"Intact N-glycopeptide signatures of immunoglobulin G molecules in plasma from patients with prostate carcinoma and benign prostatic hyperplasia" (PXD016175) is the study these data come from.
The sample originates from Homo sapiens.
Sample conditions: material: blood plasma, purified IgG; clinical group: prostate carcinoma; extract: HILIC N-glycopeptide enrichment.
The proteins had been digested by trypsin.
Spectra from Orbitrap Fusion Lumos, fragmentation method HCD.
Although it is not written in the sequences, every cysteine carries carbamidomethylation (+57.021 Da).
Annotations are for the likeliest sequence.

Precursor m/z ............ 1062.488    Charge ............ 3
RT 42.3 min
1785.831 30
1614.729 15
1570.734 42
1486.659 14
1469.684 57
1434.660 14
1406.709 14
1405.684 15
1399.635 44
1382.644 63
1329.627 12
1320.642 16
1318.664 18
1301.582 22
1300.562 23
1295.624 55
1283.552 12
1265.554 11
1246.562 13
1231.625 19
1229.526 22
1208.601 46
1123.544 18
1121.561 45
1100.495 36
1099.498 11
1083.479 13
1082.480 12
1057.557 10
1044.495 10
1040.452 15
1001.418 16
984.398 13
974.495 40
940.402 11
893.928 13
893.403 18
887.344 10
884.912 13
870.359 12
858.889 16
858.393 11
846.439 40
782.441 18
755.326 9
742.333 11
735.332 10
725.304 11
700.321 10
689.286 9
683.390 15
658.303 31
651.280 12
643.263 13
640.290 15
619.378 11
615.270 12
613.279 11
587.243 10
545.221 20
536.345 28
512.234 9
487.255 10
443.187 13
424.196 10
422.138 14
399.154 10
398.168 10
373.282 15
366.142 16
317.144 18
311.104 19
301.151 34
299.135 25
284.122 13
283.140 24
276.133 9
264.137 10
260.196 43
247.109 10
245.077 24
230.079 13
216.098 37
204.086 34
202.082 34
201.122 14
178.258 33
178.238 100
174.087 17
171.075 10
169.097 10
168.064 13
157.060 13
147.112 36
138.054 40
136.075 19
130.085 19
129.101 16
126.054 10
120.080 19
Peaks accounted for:
y1 +K: 147.11
y2 +L: 260.20
y3 +L: 373.28
y4 +Y: 536.35
y5 +M(ox): 683.39
y6 +Y: 846.44
y7 +Q: 974.50
y8 +F: 1121.56
y9 +S: 1208.60
y10 +S: 1295.62
y11 +S: 1382.64
y12 +S: 1469.68
y13 +T: 1570.73
y15 +SQ: 1785.83
y23^2: 1320.64
b2 +NS: 202.08
b3 +V: 301.15
b5 +DE: 545.22
b6 +L: 658.30
b9 +N(deam)NN: 1001.42
b10 +V: 1100.50
b11 +E: 1229.53
b12 +A: 1300.56
b13 +V: 1399.64
b14 +S: 1486.66
b15 +Q: 1614.73
y1-H2O: 129.10
y1-NH3: 130.09
y5-CH4SO: 619.38
y6-CH4SO: 782.44
y10-CH4SO: 1231.63
y11-CH4SO: 1318.66
y15-NH3^2: 884.91
b3-H2O: 283.14
b3-NH3: 284.12
b4-H2O: 398.17
b4-NH3: 399.15
b6-H2O: 640.29
b7-H2O: 755.33
b8-NH3: 870.36
b9-NH3: 984.40
b10-H2O: 1082.48
b10-NH3: 1083.48
b12-NH3: 1283.55
a2: 174.09
internal SQ: 216.10
internal N(deam)N: 230.08
internal DE: 245.08
internal FQ: 276.13
internal SQT-H2O: 299.14
internal YM(ox): 311.10
internal SQT: 317.14
internal N(deam)NNV: 443.19
immonium F: 120.08
immonium Y: 136.08
Shortlist:
  NSVDELN(deam)NNVEAVSQTSSSSFQYM(ox)YLLK with an M+1 precursor: 90%
PTMs: deamidation on N7 and oxidation on M24
Monoisotopic mass: 3183.4554 Da
From protein: Fibrinogen beta chain (FGB, P02675)
Species: Homo sapiens
Order not fixed by the main ion series: N1-S2, D4-E5, N7-N9